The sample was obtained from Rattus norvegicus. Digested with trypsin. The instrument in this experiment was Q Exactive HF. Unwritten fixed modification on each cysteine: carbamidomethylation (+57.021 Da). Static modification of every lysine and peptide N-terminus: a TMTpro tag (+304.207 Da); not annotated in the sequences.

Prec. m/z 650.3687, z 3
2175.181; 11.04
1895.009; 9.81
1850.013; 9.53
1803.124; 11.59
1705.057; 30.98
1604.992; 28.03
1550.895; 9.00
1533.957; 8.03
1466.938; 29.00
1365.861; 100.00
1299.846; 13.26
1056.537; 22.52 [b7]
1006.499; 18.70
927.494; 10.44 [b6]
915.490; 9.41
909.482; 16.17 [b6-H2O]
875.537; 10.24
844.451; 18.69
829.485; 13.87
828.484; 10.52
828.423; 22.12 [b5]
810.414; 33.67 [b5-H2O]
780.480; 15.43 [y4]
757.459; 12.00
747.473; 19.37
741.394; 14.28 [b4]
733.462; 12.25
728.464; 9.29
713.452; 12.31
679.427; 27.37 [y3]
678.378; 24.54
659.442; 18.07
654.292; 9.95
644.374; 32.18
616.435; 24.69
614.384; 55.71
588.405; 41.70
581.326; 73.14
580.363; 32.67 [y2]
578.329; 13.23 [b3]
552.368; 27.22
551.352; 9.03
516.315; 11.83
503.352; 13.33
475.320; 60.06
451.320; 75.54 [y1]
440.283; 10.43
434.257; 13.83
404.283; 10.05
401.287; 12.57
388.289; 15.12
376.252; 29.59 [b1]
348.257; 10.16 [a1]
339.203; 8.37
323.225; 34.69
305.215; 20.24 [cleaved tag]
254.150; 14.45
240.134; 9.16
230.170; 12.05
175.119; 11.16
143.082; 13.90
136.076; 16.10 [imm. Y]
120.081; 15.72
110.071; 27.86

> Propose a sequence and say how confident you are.
AAMYSVEITVEK (prob. 0.99)